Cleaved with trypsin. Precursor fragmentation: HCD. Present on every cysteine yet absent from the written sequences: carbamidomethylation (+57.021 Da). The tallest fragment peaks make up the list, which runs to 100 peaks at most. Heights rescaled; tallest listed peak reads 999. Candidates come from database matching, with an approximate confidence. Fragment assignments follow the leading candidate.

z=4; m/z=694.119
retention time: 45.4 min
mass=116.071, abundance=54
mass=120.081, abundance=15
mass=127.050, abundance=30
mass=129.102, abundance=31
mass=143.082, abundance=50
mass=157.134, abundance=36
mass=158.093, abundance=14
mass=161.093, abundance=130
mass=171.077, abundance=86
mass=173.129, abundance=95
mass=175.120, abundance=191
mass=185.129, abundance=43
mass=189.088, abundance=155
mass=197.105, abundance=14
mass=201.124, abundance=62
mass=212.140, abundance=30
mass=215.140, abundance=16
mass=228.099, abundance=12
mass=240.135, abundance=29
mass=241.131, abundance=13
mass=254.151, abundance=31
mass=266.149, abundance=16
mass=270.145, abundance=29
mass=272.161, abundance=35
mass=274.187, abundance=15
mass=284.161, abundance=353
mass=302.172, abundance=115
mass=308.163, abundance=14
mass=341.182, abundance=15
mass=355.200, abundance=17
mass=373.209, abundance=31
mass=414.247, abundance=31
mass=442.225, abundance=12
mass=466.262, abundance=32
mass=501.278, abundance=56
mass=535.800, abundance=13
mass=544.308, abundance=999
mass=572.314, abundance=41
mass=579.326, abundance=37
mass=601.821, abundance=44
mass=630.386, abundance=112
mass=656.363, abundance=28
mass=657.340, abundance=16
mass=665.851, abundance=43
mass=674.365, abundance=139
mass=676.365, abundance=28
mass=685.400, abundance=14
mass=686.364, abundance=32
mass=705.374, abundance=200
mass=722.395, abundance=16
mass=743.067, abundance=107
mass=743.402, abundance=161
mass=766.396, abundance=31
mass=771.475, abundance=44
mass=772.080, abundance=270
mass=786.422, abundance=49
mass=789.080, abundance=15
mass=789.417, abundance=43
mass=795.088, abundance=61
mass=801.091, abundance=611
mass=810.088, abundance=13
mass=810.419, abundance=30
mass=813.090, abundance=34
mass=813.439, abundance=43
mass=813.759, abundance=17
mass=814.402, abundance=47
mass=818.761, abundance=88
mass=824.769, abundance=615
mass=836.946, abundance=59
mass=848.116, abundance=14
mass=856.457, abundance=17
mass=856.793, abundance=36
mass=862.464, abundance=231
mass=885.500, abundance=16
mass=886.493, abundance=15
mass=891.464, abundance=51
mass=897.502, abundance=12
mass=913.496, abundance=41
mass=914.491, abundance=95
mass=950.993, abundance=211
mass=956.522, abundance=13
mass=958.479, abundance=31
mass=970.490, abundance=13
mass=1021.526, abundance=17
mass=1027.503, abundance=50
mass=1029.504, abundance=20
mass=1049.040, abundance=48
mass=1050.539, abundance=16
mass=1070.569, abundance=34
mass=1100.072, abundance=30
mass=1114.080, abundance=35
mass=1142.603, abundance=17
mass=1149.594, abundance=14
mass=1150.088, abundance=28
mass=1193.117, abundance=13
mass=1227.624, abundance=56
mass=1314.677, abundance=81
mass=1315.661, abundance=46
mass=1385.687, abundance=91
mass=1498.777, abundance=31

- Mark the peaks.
  157.134 = internal LA-28, 158.093 = y1-17, 161.093 = a2, 171.077 = b2-18, 173.129 = internal SL-28, 175.120 = y1, 185.129 = internal LA, 189.088 = b2, 201.124 = internal SL, 254.151 = internal SLA-18, 272.161 = internal SLA, 274.187 = y2, 284.161 = b3-18, 302.172 = b3, 355.200 = b4-18, 373.209 = b4, 414.247 = internal SIGR, 442.225 = b5-18, 466.262 = y8^2+, 535.800 = y10-17^2+, 544.308 = y10^2+, 601.821 = b12^2+, 656.363 = y6-18, 657.340 = y6-17, 665.851 = b14^2+, 674.365 = y6, 686.364 = y19^3+, 705.374 = y20^3+, 722.395 = b15^2+, 743.067 = y21^3+, 743.402 = y21^3+ 13C, 772.080 = y22^3+, 786.422 = b16^2+, 801.091 = y23^3+, 810.419 = b24^3+, 813.439 = y7-17, 824.769 = y24^3+, 836.946 = y16^2+, 856.457 = b9-17, 862.464 = y25^3+, 891.464 = y26^3+, 913.496 = y8-18, 914.491 = y8-17, 950.993 = y18^2+, 1049.040 = y20-17^2+, 1050.539 = b21^2+, 1070.569 = y10-17

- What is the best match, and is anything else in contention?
  1. TSLASSIGRPMTGAIQDGVTRPMTAVR, 99%

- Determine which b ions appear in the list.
  b2, b3, b4, b12, b14, b15, b16, b21 and b24.